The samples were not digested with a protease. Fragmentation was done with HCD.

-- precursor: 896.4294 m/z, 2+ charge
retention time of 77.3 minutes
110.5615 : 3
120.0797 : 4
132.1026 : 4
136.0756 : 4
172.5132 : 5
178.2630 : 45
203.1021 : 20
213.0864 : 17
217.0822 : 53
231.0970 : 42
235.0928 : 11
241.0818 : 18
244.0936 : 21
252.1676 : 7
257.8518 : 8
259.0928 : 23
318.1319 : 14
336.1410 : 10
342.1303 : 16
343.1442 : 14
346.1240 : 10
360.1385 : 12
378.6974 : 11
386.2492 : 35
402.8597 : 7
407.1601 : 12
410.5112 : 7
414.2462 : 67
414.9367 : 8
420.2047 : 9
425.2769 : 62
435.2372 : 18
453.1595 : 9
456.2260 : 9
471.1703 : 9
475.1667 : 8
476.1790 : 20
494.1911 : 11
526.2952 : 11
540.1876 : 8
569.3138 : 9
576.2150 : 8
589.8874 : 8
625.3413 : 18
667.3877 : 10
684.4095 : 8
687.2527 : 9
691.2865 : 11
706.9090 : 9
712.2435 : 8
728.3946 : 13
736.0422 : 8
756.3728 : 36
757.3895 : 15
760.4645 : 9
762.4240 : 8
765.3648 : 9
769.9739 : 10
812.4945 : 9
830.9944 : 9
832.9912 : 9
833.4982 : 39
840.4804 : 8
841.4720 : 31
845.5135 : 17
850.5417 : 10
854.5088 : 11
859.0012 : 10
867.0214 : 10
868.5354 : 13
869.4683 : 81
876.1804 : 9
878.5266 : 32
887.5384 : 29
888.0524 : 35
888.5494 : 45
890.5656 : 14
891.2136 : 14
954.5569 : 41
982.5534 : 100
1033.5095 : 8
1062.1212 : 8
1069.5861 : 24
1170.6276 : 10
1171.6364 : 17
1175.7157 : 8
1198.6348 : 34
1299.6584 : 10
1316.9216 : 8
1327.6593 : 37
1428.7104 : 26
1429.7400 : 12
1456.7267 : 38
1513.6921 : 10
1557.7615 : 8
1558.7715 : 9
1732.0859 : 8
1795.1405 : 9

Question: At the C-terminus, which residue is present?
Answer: Serine [S].

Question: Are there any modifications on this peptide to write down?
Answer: No, nothing to report.

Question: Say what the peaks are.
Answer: y2 +ES 235.09; y3 +T 336.14; b4 414.25; b6 +PN 625.34; b8 +ML 869.47; b8++ 435.24; b9 +L 982.55; b10 +S 1069.59; b11 +E 1198.63; b12 +E 1327.66; b13 +E 1456.73; b14 +T 1557.76; y2-H2O 217.08; y3-H2O 318.13; y5-H2O 576.22; b10-H2O++ 526.30; a4 386.25; a8 841.47; a9 954.56; a11 1170.63; a13 1428.71; int EET-H2O 342.13; int PNM 343.14; int SEE 346.12; int EET 360.14; int IPNM 456.23; int SEEE 475.17; int PNMLL 569.31; b14 isotope 1558.77

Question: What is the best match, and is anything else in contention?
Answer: SRGIPNMLLSEEETES
P(correct): 0.99

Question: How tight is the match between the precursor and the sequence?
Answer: The calculated m/z is 896.4251, so the error is +4.8 ppm.

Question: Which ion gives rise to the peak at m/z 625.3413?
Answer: At m/z 625.3413: b6, corresponding to the first 6 residues (SRGIPN), charge 1+.